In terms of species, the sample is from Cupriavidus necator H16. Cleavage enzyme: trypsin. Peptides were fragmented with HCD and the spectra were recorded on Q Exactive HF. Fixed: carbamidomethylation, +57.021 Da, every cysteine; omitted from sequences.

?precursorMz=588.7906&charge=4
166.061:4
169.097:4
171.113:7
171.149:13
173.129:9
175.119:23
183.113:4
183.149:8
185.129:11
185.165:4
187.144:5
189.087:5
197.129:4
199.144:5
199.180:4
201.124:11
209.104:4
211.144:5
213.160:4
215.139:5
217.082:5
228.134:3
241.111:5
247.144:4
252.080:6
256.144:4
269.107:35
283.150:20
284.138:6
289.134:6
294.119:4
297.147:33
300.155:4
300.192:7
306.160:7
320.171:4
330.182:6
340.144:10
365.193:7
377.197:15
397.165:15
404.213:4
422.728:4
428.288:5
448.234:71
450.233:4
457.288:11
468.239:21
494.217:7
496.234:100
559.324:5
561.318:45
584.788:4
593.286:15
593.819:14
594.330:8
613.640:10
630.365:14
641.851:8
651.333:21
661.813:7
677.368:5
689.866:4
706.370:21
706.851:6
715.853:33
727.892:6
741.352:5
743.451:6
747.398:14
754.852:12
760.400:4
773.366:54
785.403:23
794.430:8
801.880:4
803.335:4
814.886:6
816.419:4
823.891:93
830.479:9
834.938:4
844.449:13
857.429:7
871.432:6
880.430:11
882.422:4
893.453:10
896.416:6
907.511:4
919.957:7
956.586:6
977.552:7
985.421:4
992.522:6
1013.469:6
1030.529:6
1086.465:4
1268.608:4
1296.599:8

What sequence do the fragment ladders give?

The precursor has m/z 588.7906 and charge 4+, which gives a neutral mass of 2351.133 Da.

y series, read from the C-terminus, starting from water plus a proton (19.018):
y1 175.119: +156.101 = R
y2 306.160: +131.041 = M
y3 377.197: +71.037 = A
y4 448.234: +71.037 = A
y5 561.318: +113.084 = L/I
y6 747.398: +186.080 = W
y7 844.449: +97.051 = P
y8 1030.529: +186.080 = W
Intact peptide (MH+) less the final y ion: 1321.61 = residues left unassigned

b series, read from the N-terminus, starting from a proton (1.007):
b2 269.107: +268.100 = possibly H + M (order not shown)
b3 340.144: +71.037 = A
b4 397.165: +57.021 = G
b5 496.234: +99.069 = V
b6 593.286: +97.052 = P
b7 706.370: +113.084 = L/I

Joining the ladders at b 706.370 and y 1030.529: 616.25 = residues left unassigned

The steps fix [268.100 Da]AGVPL[616.25 Da]WPWLAAMR, where a mass stands for residues that they leave open. L = Leu or Ile.

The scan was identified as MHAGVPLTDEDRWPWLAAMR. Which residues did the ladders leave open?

268.100 Da is MH, whose residues add up to 268.099.
616.25 Da is TDEDR, whose residues add up to 616.245.
Calculated mass 2351.130 Da; observed 2351.133 Da.

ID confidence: confident
Peak labels: 175.119 (y(1)), 306.160 (y(2)), 377.197 (y(3)), 448.234 (y(4)), 561.318 (y(5)), 747.398 (y(6)), 844.449 (y(7)), 422.728 (y(7)^2), 1030.529 (y(8)), 593.819 (y(9)^2), 651.333 (y(10)^2), 715.853 (y(11)^2), 773.366 (y(12)^2), 823.891 (y(13)^2), 880.430 (y(14)^2), 269.107 (b(2)), 340.144 (b(3)), 397.165 (b(4)), 496.234 (b(5)), 593.286 (b(6)), 297.147 (b(6)^2), 706.370 (b(7)), 404.213 (b(8)^2), 661.813 (b(12)^2), 754.852 (b(13)^2), 896.416 (b(15)^2), 289.134 (y(2)-NH3), 706.851 (y(11)-H2O^2), 814.886 (y(13)-H2O^2), 871.432 (y(14)-H2O^2), 919.957 (y(15)-H2O^2), 241.111 (a(2)), 468.239 (a(5)), 183.149 (PL-CO internal), 185.129 (LA internal), 187.144 (LT-CO internal), 189.087 (TD-CO internal), 197.129 (VP internal), 209.104 (HA internal), 211.144 (PL internal), 215.139 (LT internal), 217.082 (TD internal), 228.134 (AGV internal), 256.144 (WP-CO internal), 284.138 (WP internal), 365.193 (HAGV internal)